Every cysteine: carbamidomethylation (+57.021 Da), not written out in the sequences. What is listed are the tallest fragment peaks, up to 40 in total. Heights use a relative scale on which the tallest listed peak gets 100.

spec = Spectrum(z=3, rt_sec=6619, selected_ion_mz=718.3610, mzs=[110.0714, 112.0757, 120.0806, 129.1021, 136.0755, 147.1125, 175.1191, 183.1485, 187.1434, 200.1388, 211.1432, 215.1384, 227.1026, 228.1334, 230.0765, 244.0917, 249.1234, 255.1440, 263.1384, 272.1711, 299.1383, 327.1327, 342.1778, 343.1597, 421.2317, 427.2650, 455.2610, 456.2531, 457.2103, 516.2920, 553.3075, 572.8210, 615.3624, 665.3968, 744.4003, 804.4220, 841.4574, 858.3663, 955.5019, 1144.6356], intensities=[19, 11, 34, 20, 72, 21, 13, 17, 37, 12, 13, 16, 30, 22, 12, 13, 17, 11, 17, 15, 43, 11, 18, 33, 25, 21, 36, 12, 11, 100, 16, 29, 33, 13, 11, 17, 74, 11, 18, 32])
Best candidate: K(fo)ANIPIMDTGENPEVPFPR - 45%; else (fo)-KANIPIMDTGENPEVPFPR - 40%
The peaks do not settle the modification site.
Neutral mass: 2152.061 Da
Explained peaks (top candidate):
mz,ion
516.2920,y4
841.4574,y7
455.2610,b4
120.0806,Imm-F
615.3624,y5
227.1026,internal PE
421.2317,y7++
228.1334,b2
427.2650,a4
129.1021,a1
955.5019,y8
342.1778,b3
183.1485,internal IP-CO
272.1711,y2
244.0917,internal EN
211.1432,internal IP
665.3968,b6
175.1191,y1
200.1388,a2
457.2103,internal PIMD
255.1440,y2-NH3
744.4003,y6

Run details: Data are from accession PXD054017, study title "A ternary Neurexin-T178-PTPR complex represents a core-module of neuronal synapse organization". The study's record names Mus musculus and Rattus norvegicus. Sample details: material: brain membrane fraction; treatment: none (input membranes); method: Q Exactive HF-X, HCD top25. Digested with trypsin. Fragmentation used: HCD.